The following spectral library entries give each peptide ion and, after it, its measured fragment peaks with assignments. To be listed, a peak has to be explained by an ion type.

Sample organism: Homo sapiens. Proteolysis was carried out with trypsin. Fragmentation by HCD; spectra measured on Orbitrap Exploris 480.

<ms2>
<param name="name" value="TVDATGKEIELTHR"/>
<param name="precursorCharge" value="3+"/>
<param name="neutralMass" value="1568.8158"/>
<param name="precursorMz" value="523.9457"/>
<x>157.108 173.128 175.119 183.114 201.123 413.228 526.310 541.800 592.325 627.838 655.350 676.357 685.359 768.434 897.464 1082.610</x>
<rel>61 1000 316 82 167 78 126 107 113 102 147 182 330 151 286 77</rel>
<ion>"y1-H2O" "a2" "y1" "b2-H2O" "b2" "y3" "y4" "y9++" "y10++" "y11++" "y5" "y12-H2O++" "y12++" "y6" "y7" "y9"</ion>
</ms2>
Assignment confidence: 99%

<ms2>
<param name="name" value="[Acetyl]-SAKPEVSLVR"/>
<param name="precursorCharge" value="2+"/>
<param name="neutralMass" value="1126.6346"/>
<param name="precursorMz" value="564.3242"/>
<x>175.119 183.076 199.108 200.139 227.103 311.171 326.170 400.238 464.285 474.305 526.286 573.371 625.354 702.415 781.453 782.447 799.467 927.567</x>
<rel>76 29 12 144 25 20 16 48 30 26 16 68 10 49 17 23 1000 18</rel>
<ion>"y1" "b2-H2O" "int PE-CO" "int AK" "int PE" "b3-H2O" "int PEV" "y7++" "y8++" "y4" "int PEVSL" "y5" "int PEVSLV" "y6" "y7-H2O" "y7-NH3" "y7" "y8"</ion>
</ms2>
Assignment confidence: 99%